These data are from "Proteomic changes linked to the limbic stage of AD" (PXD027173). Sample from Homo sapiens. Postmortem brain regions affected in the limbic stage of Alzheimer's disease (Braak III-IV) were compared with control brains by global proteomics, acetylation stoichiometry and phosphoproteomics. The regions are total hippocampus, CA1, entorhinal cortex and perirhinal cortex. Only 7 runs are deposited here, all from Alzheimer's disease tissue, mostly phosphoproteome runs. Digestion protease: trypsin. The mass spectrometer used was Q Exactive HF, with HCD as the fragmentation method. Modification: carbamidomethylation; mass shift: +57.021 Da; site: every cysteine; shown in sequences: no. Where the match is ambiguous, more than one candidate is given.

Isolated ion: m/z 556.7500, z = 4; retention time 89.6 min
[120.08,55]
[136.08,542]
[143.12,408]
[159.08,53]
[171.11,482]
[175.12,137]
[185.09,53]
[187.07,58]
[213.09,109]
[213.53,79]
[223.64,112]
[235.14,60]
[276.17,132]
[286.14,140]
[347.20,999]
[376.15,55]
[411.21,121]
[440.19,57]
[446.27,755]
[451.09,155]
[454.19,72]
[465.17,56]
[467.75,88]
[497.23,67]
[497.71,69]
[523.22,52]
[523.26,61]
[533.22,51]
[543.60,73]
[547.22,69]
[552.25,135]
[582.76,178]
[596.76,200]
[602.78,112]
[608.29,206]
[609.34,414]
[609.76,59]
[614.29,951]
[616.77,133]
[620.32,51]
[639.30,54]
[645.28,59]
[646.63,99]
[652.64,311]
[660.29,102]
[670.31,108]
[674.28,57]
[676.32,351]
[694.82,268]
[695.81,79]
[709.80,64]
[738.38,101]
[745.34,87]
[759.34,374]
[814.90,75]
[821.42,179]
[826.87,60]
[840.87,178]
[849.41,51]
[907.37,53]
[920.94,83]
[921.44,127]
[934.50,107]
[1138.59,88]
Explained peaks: 175.12 (y1), 276.17 (y2), 347.20 (y3), 446.27 (y4), 223.64 (y4++), 609.34 (y5), 738.38 (y6), 171.11 (b2), 286.14 (b3), 523.22 (b10++), 596.76 (b11++), 821.42 (y7-H3PO4), 411.21 (y7-H3PO4++), 934.50 (y8-H3PO4), 467.75 (y8-H3PO4++), 1138.59 (y10-H3PO4), 620.32 (y11-H3PO4++), 814.90 (y14-H3PO4++), 920.94 (y16-H3PO4++), 694.82 (b13-H3PO4++), 759.34 (b14-H3PO4++), 840.87 (b15-H3PO4++), 143.12 (a2), 552.25 (precursor-H2O++++), 159.08 (internal TG), 185.09 (internal DP-CO), 187.07 (internal AD), 213.09 (internal DP), 465.17 (internal DPDH), 120.08 (imm(F)), 136.08 (imm(Y)), 921.44 (y16-H3PO4++ isotope)
Possible peptides:
- VADPDHDHTGFLT[+79.9663]EYVATR: high, 99%
Calculated monoisotopic mass: 2222.9634 Da; Explained intensity: 62%; Cleavages seen: 10 of 18; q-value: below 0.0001; Taxon: Homo sapiens